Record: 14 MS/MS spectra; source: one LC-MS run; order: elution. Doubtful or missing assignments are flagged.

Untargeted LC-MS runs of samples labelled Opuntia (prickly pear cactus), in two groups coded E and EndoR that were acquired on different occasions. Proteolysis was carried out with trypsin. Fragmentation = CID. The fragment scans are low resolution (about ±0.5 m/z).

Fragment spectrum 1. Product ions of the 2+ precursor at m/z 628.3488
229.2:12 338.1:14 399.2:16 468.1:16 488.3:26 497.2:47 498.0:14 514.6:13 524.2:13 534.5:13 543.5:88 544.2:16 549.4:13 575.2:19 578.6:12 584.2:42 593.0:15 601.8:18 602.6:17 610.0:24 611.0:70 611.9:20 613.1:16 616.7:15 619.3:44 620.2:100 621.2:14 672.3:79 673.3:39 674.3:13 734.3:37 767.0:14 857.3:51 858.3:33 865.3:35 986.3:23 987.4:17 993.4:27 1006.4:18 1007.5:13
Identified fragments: y5 575.2 | y6 +P 672.3 | y8 +GQ 857.3 | y9 +E 986.3 | y10 2+ +V 543.5 | b4 399.2 | b6 +GQ 584.2 | b10-NH3 993.4 | p-H2O 2+ 619.3 | p-NH3 2+ 620.2 | y6 13C 673.3 | y8 13C 858.3 | y9 13C 987.4
Shortlist:
#1 VAVEGQPESIVK, probability 99%

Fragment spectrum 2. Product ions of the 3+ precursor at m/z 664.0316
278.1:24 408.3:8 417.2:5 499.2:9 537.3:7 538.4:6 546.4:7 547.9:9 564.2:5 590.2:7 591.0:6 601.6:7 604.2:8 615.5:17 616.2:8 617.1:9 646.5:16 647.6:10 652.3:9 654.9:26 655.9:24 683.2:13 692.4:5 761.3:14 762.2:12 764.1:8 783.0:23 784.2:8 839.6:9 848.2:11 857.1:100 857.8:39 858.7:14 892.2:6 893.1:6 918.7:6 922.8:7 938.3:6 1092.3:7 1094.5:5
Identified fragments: y2 +MK 278.1 | y7 761.3 | y11 2+ 590.2 | y15 2+ 783.0 | y16 2+ +L 839.6 | y18 2+ +GT 918.7 | b8 683.2 | b18 2+ 857.1 | b19 2+ +M 922.8 | b5-H2O 408.3 | b18-H2O 2+ 848.2 | b13 2+ or b19 3+ 615.5
Shortlist:
#1 GPGTLSIGKPAIHPATVDMK, probability 90%

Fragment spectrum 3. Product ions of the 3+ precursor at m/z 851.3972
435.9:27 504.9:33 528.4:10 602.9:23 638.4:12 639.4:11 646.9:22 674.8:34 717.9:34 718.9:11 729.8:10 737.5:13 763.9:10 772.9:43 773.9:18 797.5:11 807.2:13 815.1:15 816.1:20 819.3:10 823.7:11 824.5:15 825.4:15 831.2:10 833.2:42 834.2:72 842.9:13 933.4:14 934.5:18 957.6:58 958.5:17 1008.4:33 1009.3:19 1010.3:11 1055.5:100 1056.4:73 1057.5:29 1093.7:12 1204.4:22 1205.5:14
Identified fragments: y3 +C(cam)TR 435.9 | y7 824.5 | y9 +PS 1008.4 | y9 2+ 504.9 | y11 +PV 1204.4 | y11 2+ 602.9 | y12 2+ +A 638.4 | b6 819.3 | b11 2+ 674.8 | b13 2+ +PV 772.9 | y7-NH3 807.2 | b13-H2O 2+ 763.9 | y9 13C 1009.3 | y11 13C 1205.5
Shortlist:
#1 YREEQLEEAEAPVPSGMVTC(cam)TR, probability 90%

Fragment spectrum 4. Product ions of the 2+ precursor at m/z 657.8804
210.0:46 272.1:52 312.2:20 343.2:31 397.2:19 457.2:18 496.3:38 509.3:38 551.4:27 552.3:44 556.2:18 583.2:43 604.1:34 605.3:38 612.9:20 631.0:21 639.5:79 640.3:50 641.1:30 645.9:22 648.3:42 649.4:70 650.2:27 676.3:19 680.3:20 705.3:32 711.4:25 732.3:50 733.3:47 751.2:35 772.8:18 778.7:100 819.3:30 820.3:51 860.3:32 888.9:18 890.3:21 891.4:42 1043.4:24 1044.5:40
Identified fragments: y2 +PR 272.1 | y3 +A 343.2 | y4 +N 457.2 | y5 +F 604.1 | y7 +GA 732.3 | y8 +S 819.3 | y9 +A 890.3 | b3 +LVV 312.2 | b5 +IA 496.3 | b8 +SGA 711.4 | b11 +FNA 1043.4 | a4 397.2
Shortlist:
#1 LVVIASGAFNAPR, probability 99%

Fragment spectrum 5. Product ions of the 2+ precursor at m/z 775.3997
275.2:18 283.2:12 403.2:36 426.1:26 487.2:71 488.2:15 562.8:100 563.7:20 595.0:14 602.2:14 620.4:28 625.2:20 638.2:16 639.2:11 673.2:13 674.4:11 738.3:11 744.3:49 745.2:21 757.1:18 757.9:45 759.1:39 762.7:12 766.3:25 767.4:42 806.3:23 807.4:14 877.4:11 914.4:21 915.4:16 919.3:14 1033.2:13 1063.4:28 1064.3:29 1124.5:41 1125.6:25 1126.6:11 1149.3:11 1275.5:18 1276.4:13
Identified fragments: y2 +KK 275.2 | y4 +PD 487.2 | y5 +D 602.2 | y6 +A 673.2 | y7 +A 744.3 | y9 +GL 914.4 | y11 +PL 1124.5 | y11 2+ 562.8 | y12 2+ +D 620.4 | b3 +YFD 426.1 | b7 806.3 | b8 +A 877.4 | b10 +AD 1063.4 | b12 +PD 1275.5 | a2 283.2 | p-H2O 2+ 766.3 | p-NH3 2+ 767.4 | y4 13C 488.2 | y7 13C 745.2 | b7 13C 807.4 | y9 13C 915.4 | y11 13C 1125.6 | b12 13C 1276.4
Shortlist:
#1 YFDPLGLAADPDKK, probability 99%

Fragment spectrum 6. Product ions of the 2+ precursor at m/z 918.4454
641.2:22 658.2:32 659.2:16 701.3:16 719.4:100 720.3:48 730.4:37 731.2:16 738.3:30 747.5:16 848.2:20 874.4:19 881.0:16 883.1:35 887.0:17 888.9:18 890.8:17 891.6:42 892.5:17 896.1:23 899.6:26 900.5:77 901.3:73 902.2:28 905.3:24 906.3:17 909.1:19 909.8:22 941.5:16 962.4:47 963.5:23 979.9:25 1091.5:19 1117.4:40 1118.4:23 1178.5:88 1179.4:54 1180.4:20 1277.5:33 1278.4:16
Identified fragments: y7 719.4 | y8 +E 848.2 | y9 +G 905.3 | y10 +G 962.4 | y11 +E 1091.5 | y12 +S 1178.5 | y13 +V 1277.5 | b6 658.2 | b8 +SE 874.4 | b11 +GGE 1117.4 | y7-H2O 701.3 | b6-NH3 641.2 | b6 13C 659.2 | y7 13C 720.3 | y9 13C 906.3 | y10 13C 963.5 | b11 13C 1118.4 | y12 13C 1179.4 | y13 13C 1278.4
Shortlist:
#1 MENLAVSEGGEPSFAGLK, probability 90%

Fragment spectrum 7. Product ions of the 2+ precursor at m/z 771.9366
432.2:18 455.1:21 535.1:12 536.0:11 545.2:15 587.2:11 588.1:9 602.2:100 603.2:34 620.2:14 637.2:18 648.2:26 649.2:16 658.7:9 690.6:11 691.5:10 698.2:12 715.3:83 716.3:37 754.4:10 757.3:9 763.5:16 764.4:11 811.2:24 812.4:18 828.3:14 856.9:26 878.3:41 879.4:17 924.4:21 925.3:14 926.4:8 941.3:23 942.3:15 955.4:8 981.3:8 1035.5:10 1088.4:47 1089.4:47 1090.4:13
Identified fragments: y3 +QER 432.2 | y4 +L 545.2 | y5 +G 602.2 | y6 +L 715.3 | y7 +Y 878.3 | y9 +PL 1088.4 | b4 455.1 | b7 +PLY 828.3 | b8 +L 941.3 | b6-NH3 648.2 | b7-NH3 811.2 | b8-NH3 924.4 | b9-NH3 981.3 | y5 13C 603.2 | y6 13C 716.3 | y7 13C 879.4 | b8-NH3 13C 925.3 | b8 13C 942.3
Shortlist:
#1 LLNNPLYLGLQER, probability 99%

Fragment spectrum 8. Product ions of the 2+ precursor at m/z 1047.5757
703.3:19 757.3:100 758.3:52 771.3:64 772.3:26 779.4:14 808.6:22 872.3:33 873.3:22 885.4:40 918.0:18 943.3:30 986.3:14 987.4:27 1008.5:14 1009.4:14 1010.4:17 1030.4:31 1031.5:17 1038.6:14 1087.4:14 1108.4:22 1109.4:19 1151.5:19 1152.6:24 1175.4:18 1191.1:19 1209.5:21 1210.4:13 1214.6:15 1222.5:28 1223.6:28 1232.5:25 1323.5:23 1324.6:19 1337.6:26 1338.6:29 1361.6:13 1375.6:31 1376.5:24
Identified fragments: y7 771.3 | y8 +T 872.3 | y9 +A 943.3 | b12 1151.5 | b13 +A 1222.5 | b14 +T 1323.5 | y12-NH3 1209.5 | p-H2O 2+ 1038.6 | y7 13C 772.3 | y8 13C 873.3 | y12-NH3 13C 1210.4 | b14 13C 1324.6
Shortlist:
#1 AIEIAAGELIAVATPGEVNQK, probability 60%

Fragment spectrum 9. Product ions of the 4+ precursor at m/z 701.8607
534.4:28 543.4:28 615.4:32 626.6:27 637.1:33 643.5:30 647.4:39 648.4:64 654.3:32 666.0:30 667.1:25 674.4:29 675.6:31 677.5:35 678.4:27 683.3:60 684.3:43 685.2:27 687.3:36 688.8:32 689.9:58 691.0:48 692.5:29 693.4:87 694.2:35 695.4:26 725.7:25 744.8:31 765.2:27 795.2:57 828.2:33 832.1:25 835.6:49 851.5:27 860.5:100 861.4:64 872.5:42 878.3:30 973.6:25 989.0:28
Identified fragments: y6 687.3 | y14 2+ 744.8 | y15 2+ +T 795.2 | y19 2+ 989.0 | y26 3+ 878.3 | b18-H2O 2+ or y16-H2O 2+ 851.5 | y16 2+ or b18 2+ 860.5
Shortlist:
#1 TALVDAASVGSLMTTTEAAVVEAPKDEK, probability 90%

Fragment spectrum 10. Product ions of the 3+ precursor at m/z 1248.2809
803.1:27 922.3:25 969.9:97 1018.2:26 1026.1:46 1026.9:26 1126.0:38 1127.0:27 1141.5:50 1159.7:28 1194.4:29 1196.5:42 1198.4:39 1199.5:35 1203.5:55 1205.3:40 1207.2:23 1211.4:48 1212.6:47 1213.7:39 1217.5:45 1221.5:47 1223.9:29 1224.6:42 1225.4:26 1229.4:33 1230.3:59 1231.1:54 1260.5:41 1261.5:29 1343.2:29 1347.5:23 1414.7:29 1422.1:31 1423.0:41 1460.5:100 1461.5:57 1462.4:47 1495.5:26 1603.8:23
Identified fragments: y9 922.3 | y12 +PLA 1203.5 | y13 +G 1260.5 | y14 +S 1347.5 | y20 2+ 1026.1 | y22 2+ +TV 1126.0 | y27 2+ 1422.1 | b21 2+ 1198.4 | y13 13C 1261.5
Shortlist:
#1 VEEISQTIDSENFTVQNSVQFSGPLATTSLSTNAK, probability 90%

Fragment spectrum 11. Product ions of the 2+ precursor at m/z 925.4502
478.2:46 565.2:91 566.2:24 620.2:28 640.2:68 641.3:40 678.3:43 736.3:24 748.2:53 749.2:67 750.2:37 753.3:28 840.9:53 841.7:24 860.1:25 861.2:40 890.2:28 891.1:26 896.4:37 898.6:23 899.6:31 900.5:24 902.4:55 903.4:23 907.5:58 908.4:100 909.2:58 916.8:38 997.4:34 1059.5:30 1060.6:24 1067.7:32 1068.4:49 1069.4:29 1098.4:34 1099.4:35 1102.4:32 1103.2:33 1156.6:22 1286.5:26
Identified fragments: y5 620.2 | y6 +Q 748.2 | y7 +I 861.2 | b7 890.2 | b9 +VI 1102.4
Shortlist:
#1 IEC(cam)DPFQVIQTWTGR, probability 90%

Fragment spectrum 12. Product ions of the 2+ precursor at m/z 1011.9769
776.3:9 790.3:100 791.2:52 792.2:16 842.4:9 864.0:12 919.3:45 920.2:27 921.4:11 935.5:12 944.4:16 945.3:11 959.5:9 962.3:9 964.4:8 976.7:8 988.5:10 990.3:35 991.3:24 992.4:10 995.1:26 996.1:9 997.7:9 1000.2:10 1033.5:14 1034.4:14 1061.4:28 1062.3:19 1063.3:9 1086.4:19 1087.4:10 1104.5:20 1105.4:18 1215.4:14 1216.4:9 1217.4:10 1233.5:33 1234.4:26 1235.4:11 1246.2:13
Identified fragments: y6 790.3 | y7 +E 919.3 | y8 +A 990.3 | y9 +A 1061.4 | b7 776.3 | b9 +WA 1033.5 | b10 +A 1104.5 | b11 +E 1233.5 | b8-H2O 944.4 | y6 13C 791.2 | y7 13C 920.2 | b8-H2O 13C 945.3 | y8 13C 991.3 | y9 13C 1062.3 | b11 13C 1234.4
Shortlist:
#1 DVVTFLTWAAEPEMEER, probability 90%

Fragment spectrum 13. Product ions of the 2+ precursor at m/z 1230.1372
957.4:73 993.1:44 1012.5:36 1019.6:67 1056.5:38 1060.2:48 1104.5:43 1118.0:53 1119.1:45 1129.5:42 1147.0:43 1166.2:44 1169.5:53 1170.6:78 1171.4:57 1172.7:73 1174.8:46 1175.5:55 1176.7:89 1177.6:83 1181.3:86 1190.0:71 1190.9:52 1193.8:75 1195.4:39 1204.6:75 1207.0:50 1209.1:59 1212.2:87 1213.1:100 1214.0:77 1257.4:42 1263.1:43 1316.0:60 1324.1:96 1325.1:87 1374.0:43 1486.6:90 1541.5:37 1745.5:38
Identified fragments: y9 957.4 | y10 +V 1056.5 | y11 +L 1169.5 | y14 +SDD 1486.6
Shortlist:
#1 EAMDKGELVSDDLVVGIIDEALK, probability 90%

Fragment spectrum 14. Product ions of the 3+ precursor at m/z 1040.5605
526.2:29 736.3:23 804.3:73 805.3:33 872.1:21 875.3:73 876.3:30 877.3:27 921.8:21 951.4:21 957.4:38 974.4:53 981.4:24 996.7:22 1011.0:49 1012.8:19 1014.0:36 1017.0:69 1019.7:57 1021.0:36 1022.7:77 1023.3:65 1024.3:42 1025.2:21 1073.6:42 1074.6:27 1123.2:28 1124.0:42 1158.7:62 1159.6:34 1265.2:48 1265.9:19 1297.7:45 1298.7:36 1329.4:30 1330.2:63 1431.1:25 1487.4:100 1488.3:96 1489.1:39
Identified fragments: y7 804.3 | y8 +A 875.3 | y9 +V 974.4 | y25 2+ 1297.7 | b7 526.2 | b9 +PI 736.3 | b21 2+ 981.4 | b23 2+ +AL 1073.6 | b24 2+ +V 1123.2 | b27 2+ +ANV 1265.2 | b28 2+ +E 1330.2 | b30 2+ +AM 1431.1 | b31 2+ +I 1487.4 | b22 2+ or y31 3+ 1017.0 | b25 2+ or y11 1158.7 | y7 13C 805.3 | y8 13C 876.3
Shortlist:
#1 AGVAGAVPIPSDEEGKEAVIAALVANVEAMIK, probability 90%